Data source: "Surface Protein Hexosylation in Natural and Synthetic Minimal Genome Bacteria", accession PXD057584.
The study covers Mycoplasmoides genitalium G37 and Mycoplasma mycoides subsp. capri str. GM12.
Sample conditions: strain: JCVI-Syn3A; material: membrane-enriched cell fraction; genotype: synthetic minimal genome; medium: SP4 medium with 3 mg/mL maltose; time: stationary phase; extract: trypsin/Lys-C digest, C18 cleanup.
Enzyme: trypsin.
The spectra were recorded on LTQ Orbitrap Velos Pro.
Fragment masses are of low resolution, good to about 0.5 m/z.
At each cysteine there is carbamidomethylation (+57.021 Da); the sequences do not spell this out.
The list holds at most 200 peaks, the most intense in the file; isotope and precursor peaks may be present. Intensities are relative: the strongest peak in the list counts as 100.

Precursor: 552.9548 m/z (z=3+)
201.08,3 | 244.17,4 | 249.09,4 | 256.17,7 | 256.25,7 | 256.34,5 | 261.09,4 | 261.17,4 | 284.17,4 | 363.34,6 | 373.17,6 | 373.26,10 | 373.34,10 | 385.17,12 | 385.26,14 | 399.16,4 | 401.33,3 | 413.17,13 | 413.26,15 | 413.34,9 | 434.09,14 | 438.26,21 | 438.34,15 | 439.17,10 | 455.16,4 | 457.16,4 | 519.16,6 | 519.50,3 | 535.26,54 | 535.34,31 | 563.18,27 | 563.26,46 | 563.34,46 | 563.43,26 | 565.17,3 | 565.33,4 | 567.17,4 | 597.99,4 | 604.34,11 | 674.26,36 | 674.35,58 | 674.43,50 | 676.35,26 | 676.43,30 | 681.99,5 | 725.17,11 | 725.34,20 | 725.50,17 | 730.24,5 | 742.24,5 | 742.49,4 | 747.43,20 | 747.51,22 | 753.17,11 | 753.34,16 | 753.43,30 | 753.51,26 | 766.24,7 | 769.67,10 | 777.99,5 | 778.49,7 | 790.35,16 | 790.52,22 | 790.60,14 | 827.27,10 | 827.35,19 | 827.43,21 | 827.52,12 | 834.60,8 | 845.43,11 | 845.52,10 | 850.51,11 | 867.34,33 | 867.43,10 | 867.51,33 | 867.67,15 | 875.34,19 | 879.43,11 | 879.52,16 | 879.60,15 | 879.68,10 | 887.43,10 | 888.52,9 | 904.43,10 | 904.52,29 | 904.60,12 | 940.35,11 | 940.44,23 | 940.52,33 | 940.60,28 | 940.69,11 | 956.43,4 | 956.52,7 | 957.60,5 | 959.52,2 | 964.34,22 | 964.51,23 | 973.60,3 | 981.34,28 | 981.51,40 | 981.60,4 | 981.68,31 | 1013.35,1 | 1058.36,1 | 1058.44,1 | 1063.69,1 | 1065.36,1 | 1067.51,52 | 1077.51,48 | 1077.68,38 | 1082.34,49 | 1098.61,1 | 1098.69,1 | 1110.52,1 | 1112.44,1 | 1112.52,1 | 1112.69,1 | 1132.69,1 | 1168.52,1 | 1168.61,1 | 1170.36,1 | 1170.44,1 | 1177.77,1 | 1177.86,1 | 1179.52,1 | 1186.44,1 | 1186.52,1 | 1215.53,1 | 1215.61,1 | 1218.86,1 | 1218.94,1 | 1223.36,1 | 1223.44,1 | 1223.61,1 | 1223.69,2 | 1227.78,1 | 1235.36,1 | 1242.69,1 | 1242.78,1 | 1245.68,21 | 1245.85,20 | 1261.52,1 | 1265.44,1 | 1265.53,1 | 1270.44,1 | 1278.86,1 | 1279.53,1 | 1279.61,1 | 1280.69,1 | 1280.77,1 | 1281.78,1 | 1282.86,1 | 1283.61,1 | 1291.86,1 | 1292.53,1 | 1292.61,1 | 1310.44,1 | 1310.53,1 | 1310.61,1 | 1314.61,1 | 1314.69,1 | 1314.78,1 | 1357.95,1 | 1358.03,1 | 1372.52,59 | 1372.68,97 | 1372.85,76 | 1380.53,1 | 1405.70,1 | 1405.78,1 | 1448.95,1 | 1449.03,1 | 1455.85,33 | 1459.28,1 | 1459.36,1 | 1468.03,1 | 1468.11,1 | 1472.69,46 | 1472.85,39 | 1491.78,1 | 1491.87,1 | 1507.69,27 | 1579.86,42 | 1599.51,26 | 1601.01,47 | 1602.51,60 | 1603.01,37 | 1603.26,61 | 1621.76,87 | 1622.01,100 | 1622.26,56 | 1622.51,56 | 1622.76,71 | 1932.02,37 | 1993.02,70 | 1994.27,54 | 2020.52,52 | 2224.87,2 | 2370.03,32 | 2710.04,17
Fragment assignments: 563.34 = y4; 676.43 = y5; 790.52 = y6; 904.52 = y7; 1472.69 = y12; 753.43 = b7; 867.51 = b8; 981.51 = b9; 887.43 = y7-17; 964.51 = b9-17; 434.09 = y3 or b8^2
Suggested sequence: AIGHFNINNLEWTK
Confidence: probable
PTMs: none | Theoretical neutral mass: 1655.8420 Da | Precursor error: +0.4 ppm | Explained intensity: 10% | From protein: Fructose-1,6-bisphosphate aldolase, class II (fba, A0AAE2JTJ6)